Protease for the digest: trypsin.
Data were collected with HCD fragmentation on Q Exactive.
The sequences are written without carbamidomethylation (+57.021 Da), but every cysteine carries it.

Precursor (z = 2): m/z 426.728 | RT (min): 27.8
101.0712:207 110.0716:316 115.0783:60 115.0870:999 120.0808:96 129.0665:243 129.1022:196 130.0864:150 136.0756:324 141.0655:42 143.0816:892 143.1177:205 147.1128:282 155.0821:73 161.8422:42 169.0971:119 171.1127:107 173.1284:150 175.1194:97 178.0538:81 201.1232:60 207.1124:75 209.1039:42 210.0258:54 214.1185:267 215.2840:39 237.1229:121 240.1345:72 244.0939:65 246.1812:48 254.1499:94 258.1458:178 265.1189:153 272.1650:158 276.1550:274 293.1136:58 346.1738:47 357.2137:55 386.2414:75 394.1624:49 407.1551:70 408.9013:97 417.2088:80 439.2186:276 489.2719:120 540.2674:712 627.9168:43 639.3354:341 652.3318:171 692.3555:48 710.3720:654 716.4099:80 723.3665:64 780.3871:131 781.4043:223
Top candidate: AAAVTYEK, firm
Intensity explained: 69% | Bonds covered: 7 of 7 | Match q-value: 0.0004 | Precursor neutral mass: 851.441 Da
Annotated peaks:
115.0870 → a2
129.1022 → y1-H2O
130.0864 → y1-NH3
136.0756 → imm(Y)
143.0816 → b2
143.1177 → AV-CO internal
147.1128 → y1
171.1127 → AV internal
173.1284 → VT-CO internal
201.1232 → VT internal
214.1185 → b3
237.1229 → TY-CO internal
258.1458 → y2-H2O
265.1189 → TY internal
276.1550 → y2
293.1136 → YE internal
394.1624 → TYE internal
439.2186 → y3
540.2674 → y4
639.3354 → y5
692.3555 → y6-H2O
710.3720 → y6
781.4043 → y7